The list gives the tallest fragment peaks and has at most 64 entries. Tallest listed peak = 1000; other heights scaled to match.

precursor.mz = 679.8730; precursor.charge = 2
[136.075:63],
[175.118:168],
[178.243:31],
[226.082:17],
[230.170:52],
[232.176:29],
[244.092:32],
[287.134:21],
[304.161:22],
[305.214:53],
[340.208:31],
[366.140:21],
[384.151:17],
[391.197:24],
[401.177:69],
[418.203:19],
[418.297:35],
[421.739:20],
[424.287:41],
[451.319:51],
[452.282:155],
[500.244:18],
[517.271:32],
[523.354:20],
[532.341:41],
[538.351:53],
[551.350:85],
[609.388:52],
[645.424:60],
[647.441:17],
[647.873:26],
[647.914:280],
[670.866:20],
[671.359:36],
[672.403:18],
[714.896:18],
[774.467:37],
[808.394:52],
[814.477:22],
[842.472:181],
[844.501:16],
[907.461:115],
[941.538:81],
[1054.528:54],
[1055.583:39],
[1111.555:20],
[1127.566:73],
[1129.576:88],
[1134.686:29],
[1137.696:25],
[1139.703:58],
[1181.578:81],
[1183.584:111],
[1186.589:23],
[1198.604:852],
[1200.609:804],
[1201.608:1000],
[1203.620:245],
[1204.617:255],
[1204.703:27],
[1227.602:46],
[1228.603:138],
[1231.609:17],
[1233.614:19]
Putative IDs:
* [TMTpro]-FVQYVNER (99%)
PTMs: a TMTpro tag on the N-terminus; Precursor mass error: -0.0 ppm; Cleavages seen: 6 of 7; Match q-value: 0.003; Protein's organism: Homo sapiens; Observed mass: 1357.731 Da; Residues the ladder does not order: Q3-Y4
Explained peaks:
m/z 842.472: b4
m/z 175.118: y1
m/z 452.282: b1
m/z 907.461: y7
m/z 551.350: b2
m/z 941.538: b5
m/z 401.177: y3-NH3
m/z 136.075: Imm-Y
m/z 305.214: whole tag
m/z 808.394: y6
m/z 424.287: a1
m/z 1055.583: b6
m/z 671.359: p-NH3(2+)
m/z 517.271: y4
m/z 304.161: y2
m/z 814.477: a4
m/z 287.134: y2-NH3
m/z 670.866: p-H2O(2+)
m/z 523.354: a2
m/z 418.203: y3
m/z 500.244: y4-NH3

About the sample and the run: The sample material stems from Homo sapiens. Conditions of this sample: strain: GSC456; material: glioblastoma stem cells; health: glioblastoma; fraction: 04. Proteins were proteolysed with trypsin. Mass spectrometer Orbitrap Fusion Lumos, fragmentation HCD.